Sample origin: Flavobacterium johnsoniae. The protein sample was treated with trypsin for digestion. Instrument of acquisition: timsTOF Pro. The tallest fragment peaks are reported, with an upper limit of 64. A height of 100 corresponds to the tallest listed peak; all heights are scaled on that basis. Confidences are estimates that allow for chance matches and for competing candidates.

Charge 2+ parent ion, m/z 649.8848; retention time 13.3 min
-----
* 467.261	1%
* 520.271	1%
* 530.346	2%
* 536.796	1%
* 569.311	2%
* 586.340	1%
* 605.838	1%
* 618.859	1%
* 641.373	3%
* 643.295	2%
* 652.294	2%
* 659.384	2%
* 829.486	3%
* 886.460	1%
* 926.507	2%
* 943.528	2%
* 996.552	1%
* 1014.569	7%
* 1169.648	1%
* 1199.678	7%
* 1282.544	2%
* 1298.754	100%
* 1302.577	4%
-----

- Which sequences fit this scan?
  1) VK(cam)ANGIELNRK (0.85)

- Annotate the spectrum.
  precursor: 1298.754
y9: 1014.569
y10: 1199.678
precursor-17^2: 641.373
y7: 829.486
y5: 659.384
y8: 943.528
y4: 530.346
y8-17: 926.507
b9: 996.552

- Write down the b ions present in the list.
  b9.

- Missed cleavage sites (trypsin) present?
  1: after R10.

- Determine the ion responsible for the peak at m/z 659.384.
  The peak at m/z 659.384 comes from y5, that is, the last 5 residues (ELNRK), charge 1+.